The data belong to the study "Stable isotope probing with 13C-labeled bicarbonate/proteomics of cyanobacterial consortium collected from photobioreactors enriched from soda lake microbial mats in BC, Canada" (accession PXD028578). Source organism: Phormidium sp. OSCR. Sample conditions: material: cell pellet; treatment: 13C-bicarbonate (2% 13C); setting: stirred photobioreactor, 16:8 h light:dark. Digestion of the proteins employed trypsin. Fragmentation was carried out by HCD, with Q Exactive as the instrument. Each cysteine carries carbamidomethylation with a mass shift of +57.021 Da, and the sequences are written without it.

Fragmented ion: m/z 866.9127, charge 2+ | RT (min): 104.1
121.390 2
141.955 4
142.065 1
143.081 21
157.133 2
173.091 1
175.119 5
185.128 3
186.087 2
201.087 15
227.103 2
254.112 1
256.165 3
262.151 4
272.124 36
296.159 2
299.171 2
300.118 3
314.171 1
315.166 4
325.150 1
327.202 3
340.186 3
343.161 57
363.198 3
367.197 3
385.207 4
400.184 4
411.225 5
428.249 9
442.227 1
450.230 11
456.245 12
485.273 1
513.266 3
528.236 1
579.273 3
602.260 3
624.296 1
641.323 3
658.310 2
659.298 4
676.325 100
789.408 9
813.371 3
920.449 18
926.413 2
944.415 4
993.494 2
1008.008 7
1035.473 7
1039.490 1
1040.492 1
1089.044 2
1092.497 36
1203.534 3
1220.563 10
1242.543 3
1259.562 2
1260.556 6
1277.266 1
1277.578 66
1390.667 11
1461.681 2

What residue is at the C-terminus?
Arginine (R).

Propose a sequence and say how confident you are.
AAEAIGQGDMIPESTSR
Assignment confidence: 99%
Lower-ranked matches: none close

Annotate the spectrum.
143.081 = b2; 157.133 = int AI-CO; 173.091 = int AE-CO; 175.119 = y1; 185.128 = int AI; 186.087 = int GQ; 201.087 = int AE; 227.103 = int PE; 254.112 = b3-H2O; 262.151 = y2; 272.124 = b3; 296.159 = int EAI-H2O; 299.171 = int IGQ; 314.171 = int EAI; 315.166 = a4; 325.150 = b4-H2O; 340.186 = int IPE; 343.161 = b4; 363.198 = y3; 385.207 = int AEAI; 428.249 = a5; 450.230 = y4; 456.245 = b5; 485.273 = a6; 513.266 = b6; 579.273 = y5; 624.296 = b7-NH3; 641.323 = b7; 658.310 = y6-H2O; 659.298 = y6-NH3; 676.325 = y6; 789.408 = y7; 813.371 = b9; 920.449 = y8; 944.415 = b10; 1035.473 = y9; 1039.490 = b11-H2O; 1040.492 = b11-H2O isotope; 1092.497 = y10; 1203.534 = y11-NH3; 1220.563 = y11; 1259.562 = y12-H2O; 1260.556 = y12-NH3; 1277.578 = y12; 1390.667 = y13

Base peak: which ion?
For m/z 676.325, the assignment is y6: the last 6 residues (PESTSR), charge 1+.

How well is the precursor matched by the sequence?
The m/z calculates to 866.9122, so the error is +0.6 ppm.

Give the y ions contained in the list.
y1, y2, y3, y4, y5, y6, y7, y8, y9, y10, y11, y12 and y13.